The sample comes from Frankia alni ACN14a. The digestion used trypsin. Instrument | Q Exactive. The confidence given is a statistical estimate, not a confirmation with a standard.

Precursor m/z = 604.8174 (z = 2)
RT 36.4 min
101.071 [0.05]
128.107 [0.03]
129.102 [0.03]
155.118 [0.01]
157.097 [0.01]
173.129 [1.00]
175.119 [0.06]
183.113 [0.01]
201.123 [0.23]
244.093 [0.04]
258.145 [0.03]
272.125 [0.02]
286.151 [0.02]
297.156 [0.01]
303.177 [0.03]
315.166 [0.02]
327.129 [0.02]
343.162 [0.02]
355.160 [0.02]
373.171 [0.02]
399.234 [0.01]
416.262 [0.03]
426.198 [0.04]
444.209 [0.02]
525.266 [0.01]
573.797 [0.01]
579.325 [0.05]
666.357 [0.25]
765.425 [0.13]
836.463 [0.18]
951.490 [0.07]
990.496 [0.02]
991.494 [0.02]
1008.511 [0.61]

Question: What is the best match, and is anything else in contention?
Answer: TVGDAVSYIQR
Certainty: 0.99

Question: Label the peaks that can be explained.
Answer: {"173.129": "a(2)", "1008.511": "y(9)", "666.357": "y(5)", "201.123": "b(2)", "836.463": "y(7)", "765.425": "y(6)", "951.490": "y(8)", "175.119": "y(1)", "101.071": "immonium Q", "579.325": "y(4)", "426.198": "b(5)-H2O", "244.093": "GDA internal", "303.177": "y(2)", "129.102": "VG-CO internal", "416.262": "y(3)", "258.145": "b(3)", "286.151": "y(2)-NH3", "343.162": "VGDA internal", "991.494": "y(9)-H2O 13C", "272.125": "VGD internal", "373.171": "b(4)", "444.209": "b(5)", "990.496": "y(9)-H2O", "355.160": "b(4)-H2O", "399.234": "y(3)-NH3", "525.266": "b(6)-H2O", "157.097": "VG internal", "183.113": "b(2)-H2O"}